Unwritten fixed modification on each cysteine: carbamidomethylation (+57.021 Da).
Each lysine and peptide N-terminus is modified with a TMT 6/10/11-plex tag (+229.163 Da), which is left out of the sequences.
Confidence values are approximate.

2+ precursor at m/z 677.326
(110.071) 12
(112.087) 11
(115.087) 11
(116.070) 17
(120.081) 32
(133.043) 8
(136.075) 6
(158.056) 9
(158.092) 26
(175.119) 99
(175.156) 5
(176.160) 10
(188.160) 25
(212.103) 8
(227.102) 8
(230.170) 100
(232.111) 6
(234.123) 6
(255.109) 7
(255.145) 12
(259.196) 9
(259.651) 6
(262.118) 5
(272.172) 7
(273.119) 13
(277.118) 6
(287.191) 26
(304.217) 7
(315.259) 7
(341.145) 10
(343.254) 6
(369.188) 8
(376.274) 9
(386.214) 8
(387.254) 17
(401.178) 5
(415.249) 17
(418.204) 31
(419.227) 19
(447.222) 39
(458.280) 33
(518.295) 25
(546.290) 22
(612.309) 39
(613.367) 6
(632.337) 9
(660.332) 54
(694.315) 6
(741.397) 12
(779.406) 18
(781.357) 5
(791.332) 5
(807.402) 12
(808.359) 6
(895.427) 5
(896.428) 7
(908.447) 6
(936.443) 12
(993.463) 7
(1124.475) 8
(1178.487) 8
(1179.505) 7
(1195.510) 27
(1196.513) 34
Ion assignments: 175.119 (y1 +R) | 418.204 (y4 +GAD) | 694.315 (y6 +FE) | 808.359 (y7 +N) | 287.191 (b1 +G) | 447.222 (b2 +C) | 546.290 (b3 +V) | 660.332 (b4 +N) | 807.402 (b5 +F) | 936.443 (b6 +E) | 993.463 (b7 +G) | 158.092 (y1-17) | 273.119 (y2-17) | 401.178 (y4-17) | 791.332 (y7-17) | 259.196 (a1) | 419.227 (a2) | 518.295 (a3) | 632.337 (a4) | 779.406 (a5) | 908.447 (a6) | 234.123 (NF-28 internal) | 262.118 (NF internal) | 277.118 (FE internal) | 112.087 (R-17 immonium) | 120.081 (F immonium) | 133.043 (C(cam) immonium) | 230.170 (whole tag)
Peptide: GCVNFEGADR [confident]
Modifications: only the fixed ones | Calculated monoisotopic mass: 1352.6346 Da | Share of listed intensity explained: 59% | Bonds covered: 8 of 9 | Observed mass: 1352.637 Da | Order taken from the database: A8-D9

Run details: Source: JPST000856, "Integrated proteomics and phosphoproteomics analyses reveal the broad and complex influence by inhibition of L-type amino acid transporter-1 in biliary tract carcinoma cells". The analysed material came from Homo sapiens. Four biliary tract cancer cell lines were treated with the LAT1-specific inhibitor JPH203 to examine changes in protein expression and phosphorylation signalling. Treated and control samples of each cell line were labelled with tandem mass tags and analysed as whole proteome and as IMAC-enriched phosphoproteome, each labelled set split into several fractions. Sample conditions: strain: KKU-100; material: biliary tract cancer cells; extract: whole proteome. Digestion enzyme: trypsin. Data were collected on Q Exactive.